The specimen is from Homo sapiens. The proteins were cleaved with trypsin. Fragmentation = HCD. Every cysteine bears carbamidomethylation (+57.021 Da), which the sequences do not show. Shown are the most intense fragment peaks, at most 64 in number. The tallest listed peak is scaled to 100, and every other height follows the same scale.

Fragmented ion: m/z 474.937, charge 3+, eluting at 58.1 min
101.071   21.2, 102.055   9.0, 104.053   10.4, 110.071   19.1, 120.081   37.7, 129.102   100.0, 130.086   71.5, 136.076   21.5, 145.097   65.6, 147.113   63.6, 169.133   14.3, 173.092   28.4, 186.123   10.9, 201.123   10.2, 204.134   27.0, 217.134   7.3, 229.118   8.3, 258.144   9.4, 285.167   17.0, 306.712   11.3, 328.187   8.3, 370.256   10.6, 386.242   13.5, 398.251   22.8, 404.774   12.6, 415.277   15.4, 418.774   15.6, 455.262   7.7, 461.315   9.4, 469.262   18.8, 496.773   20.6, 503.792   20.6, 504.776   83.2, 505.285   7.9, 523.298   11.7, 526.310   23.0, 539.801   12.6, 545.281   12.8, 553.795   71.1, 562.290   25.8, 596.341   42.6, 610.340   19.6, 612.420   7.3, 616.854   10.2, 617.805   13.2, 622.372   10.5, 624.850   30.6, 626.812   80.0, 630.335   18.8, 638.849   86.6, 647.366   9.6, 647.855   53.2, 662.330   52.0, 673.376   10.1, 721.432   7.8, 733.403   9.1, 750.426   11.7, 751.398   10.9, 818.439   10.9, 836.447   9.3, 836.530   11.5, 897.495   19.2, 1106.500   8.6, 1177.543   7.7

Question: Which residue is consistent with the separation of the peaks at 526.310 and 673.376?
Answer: A gap of 147.066 fits phenylalanine (F), residue mass 147.068.

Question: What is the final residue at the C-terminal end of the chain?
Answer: Lysine, K.

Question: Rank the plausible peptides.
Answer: RQLQFYRNLGK
ID confidence: 0.99

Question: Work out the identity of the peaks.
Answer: 147.113 y1; 204.134 y2; 750.426 y6; 897.495 y7; 285.167 b2; 398.251 b3; 526.310 b4; 673.376 b5; 836.447 b6; 496.773 b7++; 553.795 b8++; 610.340 b9++; 638.849 b10++; 129.102 y1-H2O; 130.086 y1-NH3; 186.123 y2-H2O; 733.403 y6-NH3; 328.187 b5-H2O++; 545.281 b8-NH3++; 630.335 b10-NH3++; 370.256 a3; 469.262 precursor-NH3+++; 101.071 Q immonium; 120.081 F immonium; 136.076 Y immonium

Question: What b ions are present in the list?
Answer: b2, b3, b4, b5, b6, b7, b8, b9 and b10.

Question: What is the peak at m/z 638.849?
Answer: Assignment for m/z 638.849: b10++, i.e. the first 10 residues (RQLQFYRNLG), charge 2+.

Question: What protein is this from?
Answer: Voltage-gated potassium channel subunit beta-2 (KCNAB2, Q13303), residues 34 to 44.

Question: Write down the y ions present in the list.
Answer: y1, y2, y6 and y7.